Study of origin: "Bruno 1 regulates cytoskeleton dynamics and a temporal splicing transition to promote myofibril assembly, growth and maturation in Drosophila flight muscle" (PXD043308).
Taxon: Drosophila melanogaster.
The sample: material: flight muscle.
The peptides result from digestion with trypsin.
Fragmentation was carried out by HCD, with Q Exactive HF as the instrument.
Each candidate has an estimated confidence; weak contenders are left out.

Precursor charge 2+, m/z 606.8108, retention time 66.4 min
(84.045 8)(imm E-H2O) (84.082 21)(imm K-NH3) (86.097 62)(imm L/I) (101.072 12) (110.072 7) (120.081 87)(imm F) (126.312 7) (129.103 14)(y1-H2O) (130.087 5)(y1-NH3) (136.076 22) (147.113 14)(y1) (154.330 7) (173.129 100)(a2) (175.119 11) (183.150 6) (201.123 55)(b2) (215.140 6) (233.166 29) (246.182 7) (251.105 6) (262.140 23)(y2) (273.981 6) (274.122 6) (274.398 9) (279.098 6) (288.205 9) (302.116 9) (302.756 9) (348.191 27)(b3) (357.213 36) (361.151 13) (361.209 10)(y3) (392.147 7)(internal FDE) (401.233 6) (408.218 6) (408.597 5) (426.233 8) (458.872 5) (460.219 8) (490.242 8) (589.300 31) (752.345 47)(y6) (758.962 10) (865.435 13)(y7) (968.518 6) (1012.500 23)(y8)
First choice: SLFIFDEVDK
Confidence: 99%
Modifications: none
Calculated monoisotopic mass: 1211.6074 Da
Mass error: -0.3 ppm
Explained intensity: 62%
Bond coverage: 6 of 9
Order not fixed by the main ion series: S1-L2, F5-E7